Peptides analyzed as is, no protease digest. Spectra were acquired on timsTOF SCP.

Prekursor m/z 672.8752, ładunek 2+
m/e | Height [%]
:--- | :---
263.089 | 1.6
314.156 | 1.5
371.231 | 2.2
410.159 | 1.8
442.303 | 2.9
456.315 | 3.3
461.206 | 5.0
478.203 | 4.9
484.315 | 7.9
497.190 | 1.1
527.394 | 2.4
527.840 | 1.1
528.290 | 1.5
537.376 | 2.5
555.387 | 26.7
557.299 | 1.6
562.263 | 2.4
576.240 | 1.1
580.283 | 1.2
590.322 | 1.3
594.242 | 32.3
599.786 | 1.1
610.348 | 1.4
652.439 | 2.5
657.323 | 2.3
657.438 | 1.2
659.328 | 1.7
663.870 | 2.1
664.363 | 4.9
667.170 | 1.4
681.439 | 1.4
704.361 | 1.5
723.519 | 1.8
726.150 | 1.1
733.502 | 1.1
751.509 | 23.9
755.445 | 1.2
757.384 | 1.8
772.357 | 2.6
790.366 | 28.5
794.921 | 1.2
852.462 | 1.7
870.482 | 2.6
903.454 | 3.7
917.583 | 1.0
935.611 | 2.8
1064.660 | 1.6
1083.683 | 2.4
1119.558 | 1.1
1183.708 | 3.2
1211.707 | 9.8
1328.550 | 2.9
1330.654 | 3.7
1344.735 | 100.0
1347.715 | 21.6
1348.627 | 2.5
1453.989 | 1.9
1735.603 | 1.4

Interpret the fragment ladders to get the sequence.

The precursor m/z of 672.8752 at charge 2+ translates to a neutral mass of 1343.736 Da.

We read the y series from the C-terminus, starting from water plus a proton (19.018):
y2 263.089: +244.071 = a gap that may be D + E, or M(+15.99) + P (this step gives no order)
y3 410.159: +147.070 = F
y4 497.190: +87.031 = S
y5 594.242: +97.052 = P
y7 790.366: +196.124 = a gap that may be P + V (this step gives no order)
y8 903.454: +113.088 = L/I
From the last y ion to the intact peptide (MH+): 441.29 = an open gap

In the b series, reading runs from the N-terminus and begins at a proton (1.007):
b(n) 442.303: +441.296 = an open gap
b(n) 555.387: +113.084 = L/I
b(n) 652.439: +97.052 = P
b(n) 751.509: +99.070 = V
b(n) 1211.707: +460.198 = an open gap
From the final b ion to the whole peptide (MH+ minus water): 115.03 = D

Joining the ladders at b 1211.707 and y 263.089: 129.05 = E

The steps fix [441.296 Da]LPVPSFED, where a mass stands for residues that they leave open. Mass does not tell L from I, so L stands for either.

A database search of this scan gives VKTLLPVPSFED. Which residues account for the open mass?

The gap of 441.296 is VKTL, calculated 441.295.
The whole peptide comes to 1343.734 Da, against 1343.736 measured.

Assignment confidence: almost certain
What each peak is:
y2 263.089
y3 410.159
y4 497.190
y5 594.242
y7 790.366
y8 903.454
b4 442.303
b5 555.387
b6 652.439
b7 751.509
b11 1211.707
y5-18 576.240
y7-18 772.357
b5-18 537.376
b7-18 733.502
b9-18 917.583
b10-18 1064.660
a5 527.394
a7 723.519
a11 1183.708
prec-18^2 663.870
prec-17^2 664.363
prec 1344.735
int KTLL 456.315
int PSFE 461.206
int PVPSF 528.290
int PVPSFE 657.323